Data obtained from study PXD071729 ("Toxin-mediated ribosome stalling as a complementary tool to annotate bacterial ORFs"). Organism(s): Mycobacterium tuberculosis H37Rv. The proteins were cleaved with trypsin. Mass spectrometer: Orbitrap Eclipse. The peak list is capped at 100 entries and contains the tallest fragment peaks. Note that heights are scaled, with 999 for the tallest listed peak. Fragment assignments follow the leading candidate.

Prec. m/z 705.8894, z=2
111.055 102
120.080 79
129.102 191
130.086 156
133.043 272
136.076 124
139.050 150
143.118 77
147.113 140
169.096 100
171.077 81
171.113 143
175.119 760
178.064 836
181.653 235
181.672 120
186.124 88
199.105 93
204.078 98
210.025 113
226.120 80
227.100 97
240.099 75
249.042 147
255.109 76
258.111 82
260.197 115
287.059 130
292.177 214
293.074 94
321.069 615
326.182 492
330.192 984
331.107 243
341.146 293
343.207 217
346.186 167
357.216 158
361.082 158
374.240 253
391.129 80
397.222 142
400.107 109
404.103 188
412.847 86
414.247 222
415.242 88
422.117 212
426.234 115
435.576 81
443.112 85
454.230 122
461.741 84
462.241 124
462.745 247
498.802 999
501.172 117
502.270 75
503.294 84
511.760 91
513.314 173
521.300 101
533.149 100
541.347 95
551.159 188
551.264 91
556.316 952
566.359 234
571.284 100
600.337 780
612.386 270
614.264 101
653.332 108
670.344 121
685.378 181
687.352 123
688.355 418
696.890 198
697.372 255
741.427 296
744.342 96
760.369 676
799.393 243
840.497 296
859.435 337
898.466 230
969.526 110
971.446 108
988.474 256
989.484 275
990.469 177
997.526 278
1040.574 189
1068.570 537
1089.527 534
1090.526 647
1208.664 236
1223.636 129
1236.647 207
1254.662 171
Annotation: 143.118 is a2, 171.113 is b2, 175.119 is y1, 326.182 is y3-NH3, 343.207 is y3, 397.222 is y4-NH3, 414.247 is y4, 498.802 is y9^2+, 513.314 is y5, 556.316 is y10^2+, 571.284 is b5, 612.386 is y6, 653.332 is b6-NH3, 670.344 is b6, 696.890 is p-H2O^2+, 697.372 is p-NH3^2+, 741.427 is y7, 799.393 is b7, 840.497 is y8, 898.466 is b8, 997.526 is b9, 1040.574 is a10, 1068.570 is b10, 1208.664 is a12, 1223.636 is y11-NH3, 1236.647 is b12
First choice: VAEDRVEVVAPAR
Match confidence: 99%
Modifications: none; Formula: C60H103N19O20; Calculated monoisotopic mass: 1409.7627 Da; Precursor mass error: +1.1 ppm; Intensity explained: 35%; Cleavages seen: 10 of 12; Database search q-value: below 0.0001; From protein: GTP cyclohydrolase 1 type 2 homolog (Rv2230c, P9WFM1); Residues: 196-208; Taxon: Mycobacterium tuberculosis; Neutral mass: 1409.764 Da; Stretches of unproven order: V1-A2, P11-A12
Likely also present: C(+57.02)C(+57.02)TEVC(+57.02)PENIK, 2+, precursor 705.30. Ions: 147.113 is y1, 260.197 is y2, 321.069 is b2, 374.240 is y3, 422.117 is b3, 551.159 is b4, 600.337 is y5, 760.369 is y6, 859.435 is y7, 988.474 is y8, 1089.527 is y9